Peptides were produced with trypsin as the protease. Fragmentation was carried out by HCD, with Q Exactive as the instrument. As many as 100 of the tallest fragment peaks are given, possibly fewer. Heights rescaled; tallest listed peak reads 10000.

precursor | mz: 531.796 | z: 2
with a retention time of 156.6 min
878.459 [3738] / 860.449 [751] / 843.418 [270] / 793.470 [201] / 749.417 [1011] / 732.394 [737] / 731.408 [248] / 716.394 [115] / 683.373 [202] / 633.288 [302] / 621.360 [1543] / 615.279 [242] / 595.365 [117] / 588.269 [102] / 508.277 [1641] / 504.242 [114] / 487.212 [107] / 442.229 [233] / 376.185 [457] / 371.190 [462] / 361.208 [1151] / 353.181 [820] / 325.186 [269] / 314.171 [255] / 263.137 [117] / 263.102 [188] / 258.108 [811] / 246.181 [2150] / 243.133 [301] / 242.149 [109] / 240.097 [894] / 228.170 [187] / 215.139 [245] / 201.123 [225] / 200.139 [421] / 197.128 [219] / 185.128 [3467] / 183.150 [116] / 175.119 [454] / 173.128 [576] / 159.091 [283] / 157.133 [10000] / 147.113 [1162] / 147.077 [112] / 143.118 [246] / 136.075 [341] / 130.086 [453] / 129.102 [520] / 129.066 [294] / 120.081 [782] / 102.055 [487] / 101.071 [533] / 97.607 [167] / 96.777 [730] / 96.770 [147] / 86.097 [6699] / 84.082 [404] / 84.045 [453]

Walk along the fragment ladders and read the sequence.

The precursor's neutral mass is 1061.577 Da, given m/z 531.796 and charge 2+.

We read the y series from the C-terminus, starting from water plus a proton (19.018):
y1 147.113: +128.095 = K
y2 246.181: +99.068 = V
y3 361.208: +115.027 = D
y4 508.277: +147.069 = F
y5 621.360: +113.083 = L/I
y6 749.417: +128.057 = Q
y7 878.459: +129.042 = E
Delta mass, final y ion to intact peptide (MH+): 184.13 = a gap that could be A + L/I

Beginning at a proton (1.007), read the b ions from the N-terminus:
b2 185.128: +184.121 = a gap that could be A + L/I
b3 314.171: +129.043 = E
b4 442.229: +128.058 = Q

Combined: <184.121>EQLFDVK. These steps give only the mass of each gap. Mass does not tell L from I, so L stands for either.

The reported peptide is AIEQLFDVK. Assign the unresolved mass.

184.121 Da is AI, whose residues add up to 184.121.
The whole peptide comes to 1061.576 Da, against 1061.577 measured.

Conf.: near certain, 99%
Peak identities:
84.045 → imm(E-H2O)
84.082 → imm(K-NH3)
86.097 → imm(L/I)
101.071 → imm(Q)
102.055 → imm(E)
120.081 → imm(F)
129.102 → y1-H2O
130.086 → y1-NH3
147.113 → y1
157.133 → a2
185.128 → b2
215.139 → int. IE-CO
228.170 → y2-H2O
240.097 → int. EQ-H2O
242.149 → int. QL
243.133 → int. IE
246.181 → y2
258.108 → int. EQ
263.102 → int. FD
314.171 → b3
353.181 → int. IEQ-H2O
361.208 → y3
371.190 → int. IEQ
376.185 → int. LFD
442.229 → b4
504.242 → int. QLFD
508.277 → y4
621.360 → y5
731.408 → y6-H2O
732.394 → y6-NH3
749.417 → y6
860.449 → y7-H2O
878.459 → y7